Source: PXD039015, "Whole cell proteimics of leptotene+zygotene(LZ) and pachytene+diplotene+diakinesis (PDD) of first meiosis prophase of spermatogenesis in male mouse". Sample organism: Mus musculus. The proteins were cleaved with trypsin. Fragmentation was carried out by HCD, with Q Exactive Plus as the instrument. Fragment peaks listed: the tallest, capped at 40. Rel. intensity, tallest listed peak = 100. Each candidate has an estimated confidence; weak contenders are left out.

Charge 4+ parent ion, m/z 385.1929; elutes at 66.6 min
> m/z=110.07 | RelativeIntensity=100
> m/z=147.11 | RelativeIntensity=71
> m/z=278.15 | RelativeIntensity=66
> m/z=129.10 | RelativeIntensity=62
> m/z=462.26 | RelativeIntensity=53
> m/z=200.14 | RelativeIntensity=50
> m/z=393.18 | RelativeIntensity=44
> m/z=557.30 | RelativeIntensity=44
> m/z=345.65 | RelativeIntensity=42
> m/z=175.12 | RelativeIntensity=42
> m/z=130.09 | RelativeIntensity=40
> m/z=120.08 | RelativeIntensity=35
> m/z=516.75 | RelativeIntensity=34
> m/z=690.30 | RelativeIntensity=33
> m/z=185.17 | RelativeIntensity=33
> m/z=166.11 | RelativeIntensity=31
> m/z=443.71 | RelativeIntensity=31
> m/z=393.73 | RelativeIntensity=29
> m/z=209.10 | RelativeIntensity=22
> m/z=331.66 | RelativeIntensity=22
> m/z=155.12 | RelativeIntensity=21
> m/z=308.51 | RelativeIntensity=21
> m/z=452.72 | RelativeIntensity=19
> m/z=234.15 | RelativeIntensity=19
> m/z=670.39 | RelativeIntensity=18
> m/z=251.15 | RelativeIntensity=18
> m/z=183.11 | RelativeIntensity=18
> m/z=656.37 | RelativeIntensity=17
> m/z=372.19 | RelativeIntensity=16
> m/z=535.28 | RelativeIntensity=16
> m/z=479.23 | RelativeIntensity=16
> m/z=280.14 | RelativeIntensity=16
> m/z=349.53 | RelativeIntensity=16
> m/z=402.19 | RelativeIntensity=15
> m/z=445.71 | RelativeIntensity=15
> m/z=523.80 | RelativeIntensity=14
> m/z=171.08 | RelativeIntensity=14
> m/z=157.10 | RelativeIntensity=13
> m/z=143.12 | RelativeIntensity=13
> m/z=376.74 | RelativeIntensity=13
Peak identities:
ion	m/z
y1	147.11
y2	278.15
y3	393.18
b3	280.14
b7	690.30
b7^2	345.65
b8^2	402.19
b9^2	452.72
b11^2	516.75
y1-H2O	129.10
y1-NH3	130.09
b9-H2O^2	443.71
b10-H2O^2	479.23
AH internal	209.10
HI internal	251.15
Imm-H	110.07
Match: AAHSEGHITAGLDMK - very high
PTMs: none
Formula: C64H104N20O22S
Matched intensity: 52%
Bonds covered: 8 of 14
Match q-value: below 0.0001
Neutral mass: 1536.742 Da
Order not fixed by the main ion series: A1-H3, S4-H7, A10-G11